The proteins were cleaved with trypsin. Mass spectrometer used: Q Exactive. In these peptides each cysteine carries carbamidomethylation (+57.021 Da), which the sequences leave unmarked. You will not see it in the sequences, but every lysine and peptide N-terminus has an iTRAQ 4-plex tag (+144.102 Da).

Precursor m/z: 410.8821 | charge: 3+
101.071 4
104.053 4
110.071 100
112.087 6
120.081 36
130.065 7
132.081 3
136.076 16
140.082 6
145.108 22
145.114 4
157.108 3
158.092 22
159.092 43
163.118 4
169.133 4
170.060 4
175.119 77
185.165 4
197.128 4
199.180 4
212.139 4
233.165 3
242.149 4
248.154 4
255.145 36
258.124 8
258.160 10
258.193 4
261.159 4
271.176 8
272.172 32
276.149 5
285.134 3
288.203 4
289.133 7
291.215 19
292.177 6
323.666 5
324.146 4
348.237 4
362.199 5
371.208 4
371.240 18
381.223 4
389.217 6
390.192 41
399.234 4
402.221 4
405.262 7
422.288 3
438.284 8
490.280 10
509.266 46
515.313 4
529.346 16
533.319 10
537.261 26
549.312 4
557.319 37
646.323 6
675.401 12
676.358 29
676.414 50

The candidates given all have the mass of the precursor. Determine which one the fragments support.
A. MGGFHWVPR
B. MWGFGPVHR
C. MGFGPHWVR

A, which is MGGFHWVPR. For the b and y ions, the match counts are 7 for A, 2 for B and 3 for C.

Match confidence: 99%
Fragment ions: imm M (104.053), imm H (110.071), imm R-NH3 (112.087), imm F (120.081), cleaved tag (145.108), y1-H2O+ (157.108), y1-NH3+ (158.092), imm W (159.092), VP-CO internal (169.133), y1+ (175.119), VP internal (197.128), a1+ (248.154), y2-NH3+ (255.145), y2+ (272.172), b1+ (276.149), FH internal (285.134), HW internal (324.146), a3+ (362.199), y3+ (371.240), b3+ (390.192), a4+ (509.266), b4+ (537.261), y4+ (557.319)